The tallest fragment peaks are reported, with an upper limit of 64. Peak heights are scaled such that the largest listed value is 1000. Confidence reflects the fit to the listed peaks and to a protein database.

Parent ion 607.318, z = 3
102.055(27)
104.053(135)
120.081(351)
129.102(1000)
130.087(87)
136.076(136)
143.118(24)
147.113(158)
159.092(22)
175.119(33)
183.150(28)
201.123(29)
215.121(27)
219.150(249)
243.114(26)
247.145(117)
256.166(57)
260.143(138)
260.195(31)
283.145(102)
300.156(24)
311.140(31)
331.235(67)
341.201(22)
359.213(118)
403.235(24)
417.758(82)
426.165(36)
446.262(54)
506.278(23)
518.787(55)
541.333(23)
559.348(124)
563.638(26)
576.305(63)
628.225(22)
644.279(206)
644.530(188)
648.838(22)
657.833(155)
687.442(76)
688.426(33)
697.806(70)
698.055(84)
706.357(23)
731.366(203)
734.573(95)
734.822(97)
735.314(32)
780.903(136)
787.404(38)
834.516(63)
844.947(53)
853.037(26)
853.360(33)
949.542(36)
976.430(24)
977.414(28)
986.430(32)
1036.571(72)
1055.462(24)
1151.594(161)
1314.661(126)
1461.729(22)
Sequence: MKVFYDSDFKLDALK (prob. 0.99)
PTMs: none; Bonds covered: 14 of 14; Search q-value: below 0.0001; Protein: Ketol-acid reductoisomerase (NADP(+)) (ilvC, Q6LZH4); Location: 1-15; Stretches of unproven order: none
Peak labels: y1-H2O at 129.102, imm(F) at 120.081, int(VF-CO) at 219.150, y12(2+) at 731.366, y10 at 1151.594, y1 at 147.113, y11(2+) at 657.833, b2 at 260.143, imm(Y) at 136.076, y13(2+) at 780.903, imm(M) at 104.053, y11 at 1314.661, y5 at 559.348, b3 at 359.213, int(VF) at 247.145, int(FY-CO) at 283.145, y1-NH3 at 130.087, y7(2+) at 417.758, y6 at 687.442, y9 at 1036.571, y3 at 331.235, y7 at 834.516, y10(2+) at 576.305, y9(2+) at 518.787, y4 at 446.262, y14(2+) at 844.947, int(FYD) at 426.165, y8 at 949.542, b8 at 986.430, y2 at 260.195, int(FY) at 311.140, y4-NH3(2+) at 215.121, b2-NH3 at 243.114, y14(3+) at 563.638, int(LDA) at 300.156, b4 at 506.278, y5-H2O at 541.333, b3-H2O at 341.201, y12 at 1461.729

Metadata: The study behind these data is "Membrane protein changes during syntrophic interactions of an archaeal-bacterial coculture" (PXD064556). Species in the dataset: Nitratidesulfovibrio vulgaris str. Hildenborough and Methanococcus maripaludis S2. Experimental condition: treatment: monoculture; material: whole cells; medium: CCMA medium, anaerobic, 37 °C; time: stationary phase. Proteins were proteolysed with trypsin. Instrument: Orbitrap Exploris 480 (fragmentation by HCD).